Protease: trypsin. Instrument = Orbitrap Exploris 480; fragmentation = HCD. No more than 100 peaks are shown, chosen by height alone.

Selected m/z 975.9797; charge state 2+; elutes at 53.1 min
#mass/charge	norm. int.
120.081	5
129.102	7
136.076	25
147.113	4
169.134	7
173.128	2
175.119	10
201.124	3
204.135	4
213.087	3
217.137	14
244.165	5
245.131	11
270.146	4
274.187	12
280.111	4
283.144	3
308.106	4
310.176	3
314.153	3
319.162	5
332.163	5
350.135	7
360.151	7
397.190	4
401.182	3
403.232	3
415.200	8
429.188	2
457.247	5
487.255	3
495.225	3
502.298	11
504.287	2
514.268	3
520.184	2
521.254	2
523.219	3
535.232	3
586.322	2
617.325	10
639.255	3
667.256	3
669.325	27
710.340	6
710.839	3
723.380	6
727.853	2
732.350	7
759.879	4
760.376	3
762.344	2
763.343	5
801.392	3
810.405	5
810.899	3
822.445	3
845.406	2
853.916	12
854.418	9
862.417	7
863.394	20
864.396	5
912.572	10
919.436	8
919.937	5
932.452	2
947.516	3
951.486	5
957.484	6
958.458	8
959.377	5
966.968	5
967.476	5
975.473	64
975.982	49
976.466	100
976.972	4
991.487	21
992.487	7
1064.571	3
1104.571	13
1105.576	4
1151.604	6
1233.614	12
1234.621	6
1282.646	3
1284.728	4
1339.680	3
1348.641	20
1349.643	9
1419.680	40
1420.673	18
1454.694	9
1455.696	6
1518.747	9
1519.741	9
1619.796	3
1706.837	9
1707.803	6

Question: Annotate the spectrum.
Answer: internal TV-CO = 173.128, y1 = 175.119, internal TV = 201.124, a2 = 217.137, b2 = 245.131, y2 = 274.187, b3-H2O = 314.153, b3 = 332.163, y3 = 403.232, b4-H2O = 415.200, y4 = 502.298, b5-H2O = 514.268, y5 = 617.325, y12 2+ = 710.340, y12 2+ M+1 = 710.839, y6 = 732.350, y13 2+ = 759.879, y13 2+ M+1 = 760.376, y14-H2O 2+ = 801.392, y14 2+ = 810.405, y15-NH3 2+ = 845.406, y15 2+ = 853.916, y15 2+ M+1 = 854.418, y7 = 863.394, y7 M+1 = 864.396, y16 2+ = 919.436, y16 2+ M+1 = 919.937, p-H2O 2+ = 966.968, p-H2O 2+ M+1 = 967.476, p 2+ = 975.982, y8 = 991.487, y8 M+1 = 992.487, y9 = 1104.571, y9 M+1 = 1105.576, y10 = 1233.614, y10 M+1 = 1234.621, y11 = 1348.641, y11 M+1 = 1349.643, y12 = 1419.680, y12 M+1 = 1420.673, y13 = 1518.747, y13 M+1 = 1519.741, y14 = 1619.796, y15 = 1706.837

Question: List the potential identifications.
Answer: {"IMSTVADELKMDDVEVR": "99%"}

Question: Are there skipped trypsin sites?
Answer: 1 (after K10).

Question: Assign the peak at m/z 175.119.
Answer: What appears at m/z 175.119 is y1, namely the last residue (R), charge 1+.

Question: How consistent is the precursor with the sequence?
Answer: The calculated m/z is 975.9792, so the error is +0.5 ppm.

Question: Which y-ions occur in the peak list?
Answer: y1, y2, y3, y4, y5, y6, y7, y8, y9, y10, y11, y12, y13, y14, y15 and y16.